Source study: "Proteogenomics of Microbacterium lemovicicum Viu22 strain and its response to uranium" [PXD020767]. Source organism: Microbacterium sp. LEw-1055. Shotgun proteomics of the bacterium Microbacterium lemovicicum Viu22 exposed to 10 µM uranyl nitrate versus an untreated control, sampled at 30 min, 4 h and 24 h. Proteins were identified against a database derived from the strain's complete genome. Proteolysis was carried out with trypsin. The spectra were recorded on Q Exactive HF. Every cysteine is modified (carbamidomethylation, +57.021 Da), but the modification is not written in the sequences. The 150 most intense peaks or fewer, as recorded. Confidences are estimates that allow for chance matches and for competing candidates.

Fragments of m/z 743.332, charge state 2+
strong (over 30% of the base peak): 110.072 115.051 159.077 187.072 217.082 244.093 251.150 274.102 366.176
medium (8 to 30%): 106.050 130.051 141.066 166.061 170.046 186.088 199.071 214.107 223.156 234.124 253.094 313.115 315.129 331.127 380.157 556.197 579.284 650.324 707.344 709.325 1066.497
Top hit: LHDVNAGTSGNAGGES
Match probability: 90%
Alternatives: -
Modifications: none | Elemental formula: C58H92N20O26 | Monoisotopic mass: 1484.6492 Da | Bond coverage: 7 of 15 | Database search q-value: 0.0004
Interpreted peaks:
| m/z | ion |
|---|---|
| 251.150 | b2 |
| 217.082 | y2-18 |
| 187.072 | int. GE |
| 366.176 | b3 |
| 115.051 | int. GG |
| 159.077 | int. GT |
| 244.093 | int. GGE |
| 110.072 | imm. H |
| 274.102 | y3-18 |
| 106.050 | y1 |
| 650.324 | b6 |
| 186.088 | int. NA |
| 141.066 | int. GT-18 |
| 707.344 | b7 |
| 331.127 | y4-18 |
| 253.094 | int. HD |
| 315.129 | int. AGGE |
| 579.284 | b5 |
| 223.156 | a2 |
| 1066.497 | b11 |